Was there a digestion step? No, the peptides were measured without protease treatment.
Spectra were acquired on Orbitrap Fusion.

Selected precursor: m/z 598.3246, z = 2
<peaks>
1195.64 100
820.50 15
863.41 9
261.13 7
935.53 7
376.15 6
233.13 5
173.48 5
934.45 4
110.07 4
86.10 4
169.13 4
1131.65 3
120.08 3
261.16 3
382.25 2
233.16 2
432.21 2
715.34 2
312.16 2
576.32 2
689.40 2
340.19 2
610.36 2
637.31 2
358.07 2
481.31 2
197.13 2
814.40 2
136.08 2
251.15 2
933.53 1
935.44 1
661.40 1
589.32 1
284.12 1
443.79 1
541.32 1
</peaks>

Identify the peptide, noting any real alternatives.
M[Oxidation]LDPLEVHLL
Certainty: very high

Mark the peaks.
  1195.64 precursor
  820.50 y7
  261.13 b2
  935.53 y8
  376.15 b3
  233.13 a2
  110.07 imm H
  86.10 imm L/I
  382.25 y3
  715.34 b6
  312.16 b3-CH4SO
  576.32 int. PLEVH
  689.40 int. PLEVHL
  340.19 int. PLE
  610.36 y5
  481.31 y4
  197.13 b2-CH4SO
  814.40 b7
  589.32 precursor-H2O++

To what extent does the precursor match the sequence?
The error is +2.3 ppm relative to the theoretical m/z of 598.3232.

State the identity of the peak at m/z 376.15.
m/z 376.15 is due to b3, that is, the first 3 residues (MLD), charge 1+.